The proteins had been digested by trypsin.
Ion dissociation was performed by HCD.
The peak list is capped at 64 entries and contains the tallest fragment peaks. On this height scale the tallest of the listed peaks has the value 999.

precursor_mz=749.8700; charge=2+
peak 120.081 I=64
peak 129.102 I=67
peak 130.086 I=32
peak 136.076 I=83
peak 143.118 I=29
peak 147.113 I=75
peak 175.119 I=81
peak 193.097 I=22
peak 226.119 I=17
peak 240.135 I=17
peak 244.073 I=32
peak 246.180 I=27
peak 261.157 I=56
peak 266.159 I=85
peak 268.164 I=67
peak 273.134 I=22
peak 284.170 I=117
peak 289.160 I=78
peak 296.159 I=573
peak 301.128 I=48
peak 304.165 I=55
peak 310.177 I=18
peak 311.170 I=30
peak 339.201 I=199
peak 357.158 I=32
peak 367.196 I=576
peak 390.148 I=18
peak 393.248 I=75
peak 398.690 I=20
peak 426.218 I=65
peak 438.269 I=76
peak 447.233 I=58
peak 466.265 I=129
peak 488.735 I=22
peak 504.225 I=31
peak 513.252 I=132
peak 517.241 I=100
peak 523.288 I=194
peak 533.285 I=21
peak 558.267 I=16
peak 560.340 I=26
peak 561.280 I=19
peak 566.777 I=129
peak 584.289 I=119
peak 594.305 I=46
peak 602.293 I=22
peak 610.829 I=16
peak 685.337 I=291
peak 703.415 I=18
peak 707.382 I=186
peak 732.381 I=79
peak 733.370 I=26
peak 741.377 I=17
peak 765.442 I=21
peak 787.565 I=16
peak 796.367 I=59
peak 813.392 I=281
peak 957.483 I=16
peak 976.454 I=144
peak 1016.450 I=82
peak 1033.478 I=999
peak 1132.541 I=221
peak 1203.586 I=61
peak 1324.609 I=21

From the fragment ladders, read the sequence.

Converting the precursor at m/z 749.8700 (2+) to neutral mass gives 1497.725 Da.

y fragments, read from the C-terminus, starting with one water and one proton (19.018):
y1 175.119: +156.101 = R
y2 289.160: +114.041 = N
y3 426.218: +137.058 = H
y4 513.252: +87.034 = S
y5 584.289: +71.037 = A
y6 685.337: +101.048 = T
y7 813.392: +128.055 = Q
y8 976.454: +163.062 = Y
y9 1033.478: +57.024 = G
y10 1132.541: +99.063 = V
y11 1203.586: +71.045 = A
The gap from the last y ion to the whole peptide (MH+) is 295.15, which corresponds to a gap, not read here

With a proton (1.007) as the starting point, the b ladder from the N-terminus reads:
b? 296.159: +295.152 = a gap, not read here
b? 367.196: +71.037 = A
b? 466.265: +99.069 = V
b? 523.288: +57.023 = G
b? 1324.609: +801.321 = a gap, not read here
End of the b ladder to MH+ - H2O: 156.11 = R

From these steps alone: [gap 295.152]AVGYQTASHNR.

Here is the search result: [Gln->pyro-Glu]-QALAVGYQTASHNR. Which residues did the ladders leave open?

Gap 295.152 -> [Gln->pyro-Glu]-QAL (295.153)
Whole peptide: calculated 1497.732 Da, measured 1497.725.

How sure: very high, 99%
What each peak is:
* 175.119 = y1+
* 289.160 = y2+
* 426.218 = y3+
* 513.252 = y4+
* 584.289 = y5+
* 685.337 = y6+
* 813.392 = y7+
* 976.454 = y8+
* 488.735 = y8++
* 1033.478 = y9+
* 517.241 = y9++
* 1132.541 = y10+
* 566.777 = y10++
* 1203.586 = y11+
* 602.293 = y11++
* 296.159 = b3+
* 367.196 = b4+
* 466.265 = b5+
* 523.288 = b6+
* 1324.609 = b13+
* 796.367 = y7-NH3+
* 398.690 = y7-NH3++
* 1016.450 = y9-NH3+
* 558.267 = y10-NH3++
* 268.164 = a3+
* 339.201 = a4+
* 438.269 = a5+
* 136.076 = imm Y